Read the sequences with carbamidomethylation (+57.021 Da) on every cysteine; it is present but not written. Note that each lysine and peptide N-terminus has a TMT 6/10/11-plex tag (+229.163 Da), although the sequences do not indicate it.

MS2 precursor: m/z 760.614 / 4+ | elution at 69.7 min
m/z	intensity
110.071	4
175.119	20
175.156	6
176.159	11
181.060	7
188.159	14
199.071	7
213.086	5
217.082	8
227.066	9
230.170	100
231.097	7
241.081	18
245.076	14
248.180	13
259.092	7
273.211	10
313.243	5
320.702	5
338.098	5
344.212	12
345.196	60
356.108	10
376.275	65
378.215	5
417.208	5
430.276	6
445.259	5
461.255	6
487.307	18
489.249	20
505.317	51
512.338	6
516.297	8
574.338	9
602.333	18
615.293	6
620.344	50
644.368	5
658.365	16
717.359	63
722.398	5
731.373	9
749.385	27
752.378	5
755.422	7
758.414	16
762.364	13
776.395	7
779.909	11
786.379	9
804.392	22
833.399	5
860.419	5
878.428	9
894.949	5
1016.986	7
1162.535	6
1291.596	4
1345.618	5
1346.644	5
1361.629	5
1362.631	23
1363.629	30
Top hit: N[+0.9840]GSLDSPGKQDTEEDEEEDEK
P(correct): 0.98
Molecular formula: C116[13C]12H202N27[15N]3O54
Monoisotopic mass: 3038.4296 Da
Explained intensity: 71%
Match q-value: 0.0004
Protein: Nuclear migration protein nudC (NUDC, Q9Y266)
Protein positions: 134-154
Protein's organism: Homo sapiens
Precursor neutral mass: 3038.427 Da
Fragment matches:
110.071	4	unknown
175.119	20	unknown
175.156	6	unknown
176.159	11	unknown
181.060	7	unknown
188.159	14	unknown
199.071	7	DT-H2O internal
213.086	5	TE-H2O internal
217.082	8	DT internal
227.066	9	ED-H2O internal
230.170	100	cleaved tag
231.097	7	TE internal
241.081	18	EE-H2O internal
245.076	14	ED internal
248.180	13	unknown
259.092	7	EE internal
273.211	10	unknown
313.243	5	unknown
320.702	5	unknown
338.098	5	unknown
344.212	12	unknown
345.196	60	b1+
356.108	10	unknown
376.275	65	y1+
378.215	5	unknown
417.208	5	unknown
430.276	6	unknown
445.259	5	unknown
461.255	6	a3+
487.307	18	y2-H2O+
489.249	20	b3+
505.317	51	y2+
512.338	6	PGK internal
516.297	8	unknown
574.338	9	a4+
602.333	18	b4+
615.293	6	unknown
620.344	50	y3+
644.368	5	unknown
658.365	16	b9++
717.359	63	b5+
722.398	5	b10++
731.373	9	y4-H2O+
749.385	27	y4+
752.378	5	unknown
755.422	7	PGKQD internal
758.414	16	unknown
762.364	13	unknown
776.395	7	a6+
779.909	11	b11++
786.379	9	b6-H2O+
804.392	22	b6+
833.399	5	unknown
860.419	5	y5-H2O+
878.428	9	y5+
894.949	5	b13++
1016.986	7	b15++
1162.535	6	unknown
1291.596	4	unknown
1345.618	5	unknown
1346.644	5	unknown
1361.629	5	unknown
1362.631	23	unknown
1363.629	30	unknown

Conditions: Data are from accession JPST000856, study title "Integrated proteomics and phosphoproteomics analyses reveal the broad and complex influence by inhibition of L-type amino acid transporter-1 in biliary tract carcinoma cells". The sample was sourced from Homo sapiens. Sample details: strain: KKU-213; material: biliary tract cancer cells; extract: whole proteome. The proteins were cleaved with trypsin. Instrument: Q Exactive.